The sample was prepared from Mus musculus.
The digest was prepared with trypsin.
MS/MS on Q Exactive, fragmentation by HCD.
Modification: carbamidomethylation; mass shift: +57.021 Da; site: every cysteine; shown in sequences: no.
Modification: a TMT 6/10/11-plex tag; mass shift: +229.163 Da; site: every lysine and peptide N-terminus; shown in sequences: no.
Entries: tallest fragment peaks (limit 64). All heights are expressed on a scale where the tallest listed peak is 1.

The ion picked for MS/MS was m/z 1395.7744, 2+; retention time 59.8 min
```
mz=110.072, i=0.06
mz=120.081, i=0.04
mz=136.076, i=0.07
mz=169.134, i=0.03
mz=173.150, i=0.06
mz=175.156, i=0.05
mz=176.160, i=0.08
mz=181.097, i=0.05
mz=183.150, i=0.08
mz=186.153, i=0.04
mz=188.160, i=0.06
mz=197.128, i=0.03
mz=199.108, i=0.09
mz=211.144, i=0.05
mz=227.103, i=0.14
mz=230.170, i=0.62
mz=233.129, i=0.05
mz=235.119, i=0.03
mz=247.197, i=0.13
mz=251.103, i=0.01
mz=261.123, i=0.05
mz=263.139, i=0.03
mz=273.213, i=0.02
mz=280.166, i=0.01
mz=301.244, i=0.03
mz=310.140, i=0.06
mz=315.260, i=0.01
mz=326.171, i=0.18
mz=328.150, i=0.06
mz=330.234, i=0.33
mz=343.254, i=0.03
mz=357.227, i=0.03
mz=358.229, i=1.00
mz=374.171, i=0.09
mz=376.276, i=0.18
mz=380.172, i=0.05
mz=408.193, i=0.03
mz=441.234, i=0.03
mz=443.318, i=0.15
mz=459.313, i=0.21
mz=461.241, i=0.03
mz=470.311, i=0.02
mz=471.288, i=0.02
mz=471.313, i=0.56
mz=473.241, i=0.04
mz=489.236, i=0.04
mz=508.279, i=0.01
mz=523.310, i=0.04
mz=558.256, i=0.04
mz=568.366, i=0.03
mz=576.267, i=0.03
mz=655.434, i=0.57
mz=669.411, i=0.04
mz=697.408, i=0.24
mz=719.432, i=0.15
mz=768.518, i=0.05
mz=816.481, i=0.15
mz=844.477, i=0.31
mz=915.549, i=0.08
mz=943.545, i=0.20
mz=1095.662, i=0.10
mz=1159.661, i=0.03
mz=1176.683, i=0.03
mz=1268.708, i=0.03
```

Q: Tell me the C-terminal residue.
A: Lysine, symbol K.

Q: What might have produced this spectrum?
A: QLPEFVPLDYSIPTEIPVM[Oxidation]K 0.99

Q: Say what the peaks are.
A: 376.276 -> y1 | 523.310 -> y2 | 719.432 -> y4 | 1159.661 -> y8 | 358.229 -> b1 | 471.313 -> b2 | 568.366 -> b3 | 697.408 -> b4 | 844.477 -> b5 | 943.545 -> b6 | 1268.708 -> b9 | 459.313 -> y2-CH4SO | 655.434 -> y4-CH4SO | 768.518 -> y5-CH4SO | 1095.662 -> y8-CH4SO | 330.234 -> a1 | 443.318 -> a2 | 669.411 -> a4 | 816.481 -> a5 | 915.549 -> a6 | 169.134 -> internal-VP-CO | 181.097 -> internal-PT-H2O | 183.150 -> internal-LP-CO | 197.128 -> internal-VP | 199.108 -> internal-PT | 211.144 -> internal-LP | 227.103 -> internal-PE | 251.103 -> internal-YS | 310.140 -> internal-PTE-H2O | 326.171 -> internal-PLD | 328.150 -> internal-PTE | 374.171 -> internal-PEF | 441.234 -> internal-IPTE | 461.241 -> internal-YSIP | 473.241 -> internal-PEFV | 489.236 -> internal-PLDY | 576.267 -> internal-PLDYS | 120.081 -> Imm-F | 136.076 -> Imm-Y | 230.170 -> intact tag

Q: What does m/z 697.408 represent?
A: The peak at m/z 697.408 belongs to b4, i.e. the first 4 residues (QLPE), charge 1+.

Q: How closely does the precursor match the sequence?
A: The deviation from the calculated m/z of 1395.7738 is +0.4 ppm.

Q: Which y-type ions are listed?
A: y1, y2, y4 and y8.